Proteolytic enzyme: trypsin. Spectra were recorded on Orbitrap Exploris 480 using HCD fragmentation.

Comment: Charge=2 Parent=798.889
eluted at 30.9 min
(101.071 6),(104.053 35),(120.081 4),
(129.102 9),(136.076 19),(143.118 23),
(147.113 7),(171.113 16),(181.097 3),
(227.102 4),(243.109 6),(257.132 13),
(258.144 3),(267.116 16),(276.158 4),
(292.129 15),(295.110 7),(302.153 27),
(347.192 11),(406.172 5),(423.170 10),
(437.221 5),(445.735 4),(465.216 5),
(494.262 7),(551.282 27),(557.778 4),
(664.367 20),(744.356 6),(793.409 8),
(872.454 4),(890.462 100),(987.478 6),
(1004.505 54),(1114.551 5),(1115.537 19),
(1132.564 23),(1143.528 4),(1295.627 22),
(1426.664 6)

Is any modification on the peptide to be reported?
No modification to report.

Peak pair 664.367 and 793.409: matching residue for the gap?
Observed 129.042, residue mass 129.043, matched to glutamate (E).

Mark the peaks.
{"immonium Q": 101.071, "immonium M": 104.053, "immonium F": 120.081, "y1-H2O+": 129.102, "immonium Y": 136.076, "a2+": 143.118, "y1+": 147.113, "b2+": 171.113, "int(PE)": 227.102, "int(QN)": 243.109, "y2-H2O+": 258.144, "int(MY-CO)": 267.116, "y2+": 276.158, "int(YQ)": 292.129, "int(MY)": 295.110, "b3+": 302.153, "y3+": 347.192, "int(YQN)": 406.172, "int(MYQ)": 423.170, "y8-NH3++": 437.221, "y8++": 445.735, "b4+": 465.216, "y4+": 494.262, "y5+": 551.282, "y10-H2O++": 557.778, "y6+": 664.367, "y7+": 793.409, "y8-H2O+": 872.454, "y8+": 890.462, "y9-NH3+": 987.478, "y9+": 1004.505, "y10-H2O+": 1114.551, "y10-NH3+": 1115.537, "y10+": 1132.564, "y11+": 1295.627, "y12+": 1426.664}

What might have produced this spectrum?
GIMYQNPELGFAEK [confident, 99%]

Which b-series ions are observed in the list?
b2, b3 and b4.